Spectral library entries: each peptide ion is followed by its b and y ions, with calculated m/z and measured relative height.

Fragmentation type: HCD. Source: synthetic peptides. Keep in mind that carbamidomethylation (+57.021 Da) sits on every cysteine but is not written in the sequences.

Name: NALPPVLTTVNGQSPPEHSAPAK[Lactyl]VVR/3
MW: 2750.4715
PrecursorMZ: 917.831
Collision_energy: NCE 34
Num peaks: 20
175.119 658 y1
186.087 733 b2
274.187 84 y2
299.171 957 b3
518.799 87 y9^2
680.373 999 y12^2
723.889 120 y13^2
741.462 596 y6
812.499 311 y7
873.450 128 y16^2
899.531 619 y8
1024.032 220 y19^2
1036.590 332 y9
1080.574 184 y20^2
1178.635 134 y22^2
1227.161 557 y23^2
1262.685 346 y11
1359.738 882 y12
1446.770 226 y13
1745.893 127 y16

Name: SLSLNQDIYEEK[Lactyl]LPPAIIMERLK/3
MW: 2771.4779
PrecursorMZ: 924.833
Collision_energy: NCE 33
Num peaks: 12
147.113 43 y1
201.123 41 b2
288.155 7 b3
401.239 9 b4
545.341 63 y4
643.341 13 b6
758.368 51 b7
803.404 24 b13^2
871.452 40 b8
973.586 82 y8
1313.693 999 b22^2
1605.801 20 b13

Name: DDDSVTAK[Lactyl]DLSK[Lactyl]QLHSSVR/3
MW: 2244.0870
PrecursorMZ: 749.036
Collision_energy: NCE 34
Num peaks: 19
175.119 999 y1
231.061 716 b2
346.088 527 b3
361.219 188 y3
433.120 537 b4
448.251 549 y4
557.304 175 y9^2
585.310 517 y5
613.846 175 y10^2
671.360 300 y11^2
698.394 457 y6
771.418 594 y12^2
806.936 239 y13^2
826.453 442 y7
857.460 717 y14^2
1026.569 287 y8
1113.601 588 y9
1226.685 338 y10
1341.712 559 y11